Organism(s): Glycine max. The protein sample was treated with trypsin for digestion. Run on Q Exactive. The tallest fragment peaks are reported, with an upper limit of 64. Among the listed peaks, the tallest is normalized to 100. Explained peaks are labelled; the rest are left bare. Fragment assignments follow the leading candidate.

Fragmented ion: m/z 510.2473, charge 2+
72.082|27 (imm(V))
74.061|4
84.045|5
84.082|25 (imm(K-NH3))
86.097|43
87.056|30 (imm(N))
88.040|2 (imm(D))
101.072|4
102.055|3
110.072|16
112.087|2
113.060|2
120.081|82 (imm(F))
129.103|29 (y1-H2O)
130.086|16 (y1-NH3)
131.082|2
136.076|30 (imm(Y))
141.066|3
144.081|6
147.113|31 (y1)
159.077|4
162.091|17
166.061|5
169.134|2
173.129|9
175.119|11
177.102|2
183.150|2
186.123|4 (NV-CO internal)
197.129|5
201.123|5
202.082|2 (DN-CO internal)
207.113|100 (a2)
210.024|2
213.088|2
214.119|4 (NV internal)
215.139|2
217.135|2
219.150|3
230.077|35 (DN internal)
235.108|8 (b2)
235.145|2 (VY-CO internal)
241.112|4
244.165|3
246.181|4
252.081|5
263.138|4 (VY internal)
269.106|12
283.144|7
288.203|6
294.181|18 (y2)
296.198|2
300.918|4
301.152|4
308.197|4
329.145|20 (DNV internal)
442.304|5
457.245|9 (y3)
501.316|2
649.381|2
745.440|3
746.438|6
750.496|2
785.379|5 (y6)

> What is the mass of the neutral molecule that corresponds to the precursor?
The m/z less the proton mass (1.00728), all multiplied by 2, is 1018.480 Da.

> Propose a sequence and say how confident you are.
* SFDNVYFK: 95%